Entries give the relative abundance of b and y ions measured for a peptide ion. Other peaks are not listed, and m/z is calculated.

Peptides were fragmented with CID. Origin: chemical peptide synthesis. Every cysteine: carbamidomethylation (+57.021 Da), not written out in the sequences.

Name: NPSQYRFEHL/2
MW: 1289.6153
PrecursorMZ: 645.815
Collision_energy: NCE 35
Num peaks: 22
212.103 3 b(2)
269.161 10 y(2)
299.135 2 b(3)
351.190 1 y(5)(2+)
398.203 2 y(3)
427.194 7 b(4)
447.217 1 b(7)(2+)
511.738 2 b(8)(2+)
540.267 28 y(8)(2+)
545.272 8 y(4)
580.268 100 b(9)(2+)
588.793 25 y(9)(2+)
590.257 11 b(5)
701.373 8 y(5)
746.358 5 b(6)
864.436 12 y(6)
893.426 5 b(7)
992.495 9 y(7)
1022.469 25 b(8)
1079.527 7 y(8)
1159.528 2 b(9)
1176.580 1 y(9)

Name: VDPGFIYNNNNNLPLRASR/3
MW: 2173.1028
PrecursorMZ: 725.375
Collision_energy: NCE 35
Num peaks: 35
215.103 2 b(2)
245.148 1 y(4)(2+)
262.151 1 y(2)
301.690 1 y(5)(2+)
312.155 1 b(3)
333.188 1 y(3)
350.217 4 y(6)(2+)
369.177 2 b(4)
489.289 1 y(4)
516.245 19 b(5)
520.802 1 y(9)(2+)
577.823 4 y(10)(2+)
602.373 3 y(5)
629.329 20 b(6)
634.845 7 y(11)(2+)
699.426 7 y(6)
773.398 78 y(13)(2+)
792.393 6 b(7)
812.510 3 y(7)
829.940 90 y(14)(2+)
903.474 21 y(15)(2+)
906.436 4 b(8)
921.468 2 b(16)(2+)
926.553 1 y(8)
931.985 20 y(16)(2+)
956.987 3 b(17)(2+)
980.511 100 y(17)(2+)
1020.479 1 b(9)
1040.596 1 y(9)
1134.521 1 b(10)
1248.564 1 b(11)
1268.682 1 y(11)
1362.607 1 b(12)
1475.691 1 b(13)
1572.744 1 b(14)

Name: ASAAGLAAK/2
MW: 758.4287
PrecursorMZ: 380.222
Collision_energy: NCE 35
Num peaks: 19
147.113 7 y(1)
159.076 29 b(2)
218.150 5 y(2)
230.114 8 b(3)
230.150 8 y(5)(2+)
265.668 1 y(6)(2+)
289.187 10 y(3)
301.151 41 b(4)
301.187 41 y(7)(2+)
344.703 20 y(8)(2+)
358.172 23 b(5)
402.271 4 y(4)
459.293 50 y(5)
471.256 7 b(6)
530.330 42 y(6)
542.293 11 b(7)
601.367 100 y(7)
613.330 10 b(8)
688.399 5 y(8)

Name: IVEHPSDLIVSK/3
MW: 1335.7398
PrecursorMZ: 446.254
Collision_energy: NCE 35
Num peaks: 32
147.113 1 y(1)
167.110 1 y(3)(2+)
213.160 18 b(2)
223.652 1 y(4)(2+)
234.145 3 y(2)
240.134 1 b(4)(2+)
280.194 1 y(5)(2+)
332.177 1 b(6)(2+)
333.213 6 y(3)
342.202 1 b(3)
381.224 1 y(7)(2+)
389.690 1 b(7)(2+)
429.750 42 y(8)(2+)
446.232 1 b(8)(2+)
446.297 1 y(4)
479.261 9 b(4)
498.280 11 y(9)(2+)
502.774 1 b(9)(2+)
552.308 1 b(10)(2+)
559.381 2 y(5)
562.801 100 y(10)(2+)
576.314 1 b(5)
612.335 79 y(11)(2+)
663.346 1 b(6)
674.408 2 y(6)
761.440 1 y(7)
778.373 1 b(7)
858.493 19 y(8)
891.457 3 b(8)
995.552 1 y(9)
1004.541 1 b(9)
1103.609 1 b(10)